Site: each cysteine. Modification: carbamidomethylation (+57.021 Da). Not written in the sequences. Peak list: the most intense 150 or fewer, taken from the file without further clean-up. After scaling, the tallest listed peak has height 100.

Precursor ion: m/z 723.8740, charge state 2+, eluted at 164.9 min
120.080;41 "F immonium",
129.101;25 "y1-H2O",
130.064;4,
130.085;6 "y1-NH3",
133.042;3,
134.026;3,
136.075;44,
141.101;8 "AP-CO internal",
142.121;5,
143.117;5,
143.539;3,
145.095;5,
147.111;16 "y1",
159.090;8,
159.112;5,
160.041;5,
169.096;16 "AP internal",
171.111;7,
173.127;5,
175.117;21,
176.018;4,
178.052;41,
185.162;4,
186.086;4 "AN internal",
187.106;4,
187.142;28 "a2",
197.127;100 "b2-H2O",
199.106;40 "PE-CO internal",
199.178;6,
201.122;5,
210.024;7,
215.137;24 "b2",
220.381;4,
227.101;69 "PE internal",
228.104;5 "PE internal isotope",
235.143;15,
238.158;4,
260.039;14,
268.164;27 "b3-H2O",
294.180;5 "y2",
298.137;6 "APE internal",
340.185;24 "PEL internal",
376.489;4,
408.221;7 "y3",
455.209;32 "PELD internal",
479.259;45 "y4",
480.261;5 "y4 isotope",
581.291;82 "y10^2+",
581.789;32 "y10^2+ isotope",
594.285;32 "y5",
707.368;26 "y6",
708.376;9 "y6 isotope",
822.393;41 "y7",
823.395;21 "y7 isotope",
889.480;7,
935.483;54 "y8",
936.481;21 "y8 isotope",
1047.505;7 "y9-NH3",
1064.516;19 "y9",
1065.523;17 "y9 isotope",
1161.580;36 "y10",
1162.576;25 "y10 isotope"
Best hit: LTAPELDIDANFK
Certainty: 99%
Alternative assignments: none
Precursor mass error: -4.7 ppm
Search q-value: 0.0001
Protein: Titin (TTN, Q8WZ42)
Position in protein: 29279-29291
Species: Homo sapiens
Observed mass: 1445.733 Da
Residues the ladder does not order: L1-T2

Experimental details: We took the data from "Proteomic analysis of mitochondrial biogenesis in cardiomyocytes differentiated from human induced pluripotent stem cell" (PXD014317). Organisms in this study: Homo sapiens and Mus musculus. Conditions of this sample: material: iPSC-derived cardiomyocytes; time: day 40 of differentiation; extract: mitochondria-enriched protein extract. Peptides were generated by digestion with trypsin. The instrument was Q Exactive.